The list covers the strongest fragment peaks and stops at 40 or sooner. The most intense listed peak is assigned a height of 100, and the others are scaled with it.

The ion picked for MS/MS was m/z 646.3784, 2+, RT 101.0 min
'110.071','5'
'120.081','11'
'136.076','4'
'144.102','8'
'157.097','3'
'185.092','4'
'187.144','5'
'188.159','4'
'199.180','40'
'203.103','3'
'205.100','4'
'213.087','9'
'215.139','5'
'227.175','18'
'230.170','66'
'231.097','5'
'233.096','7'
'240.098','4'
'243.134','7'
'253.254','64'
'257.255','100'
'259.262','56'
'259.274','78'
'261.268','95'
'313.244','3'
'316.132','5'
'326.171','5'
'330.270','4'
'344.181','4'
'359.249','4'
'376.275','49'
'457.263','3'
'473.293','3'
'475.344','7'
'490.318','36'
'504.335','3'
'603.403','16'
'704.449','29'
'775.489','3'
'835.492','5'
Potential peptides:
1) LLETMTINK[TMT6plex] | almost certain, 99%
Monoisotopic mass: 1290.7420 Da
Intensity explained: 35%
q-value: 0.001
Protein: Arachidonate 5-lipoxygenase (MGAL_10B037563, A0A8B6EVT8)
Species: Mytilus galloprovincialis
Peak annotations: 199.180 a(2); 227.175 b(2); 230.170 intact tag; 326.171 LET-H2O internal; 344.181 LET internal; 359.249 y(1)-NH3; 376.275 y(1); 457.263 b(4); 473.293 y(2)-NH3; 490.318 y(2); 603.403 y(3); 704.449 y(4); 835.492 y(5)

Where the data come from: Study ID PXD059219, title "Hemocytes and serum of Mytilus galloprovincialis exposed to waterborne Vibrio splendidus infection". In terms of species, the sample is from Mytilus galloprovincialis. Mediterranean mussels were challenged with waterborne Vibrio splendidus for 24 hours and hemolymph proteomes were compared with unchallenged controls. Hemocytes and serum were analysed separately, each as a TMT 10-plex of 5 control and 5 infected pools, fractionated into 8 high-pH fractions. Recorded for this sample: run type: fraction series; material: hemocytes; tmt mix: 5 control and 5 Vibrio splendidus infected pools; fraction: high pH fraction 4. Enzyme: trypsin. The mass spectrometer was LTQ Orbitrap Elite.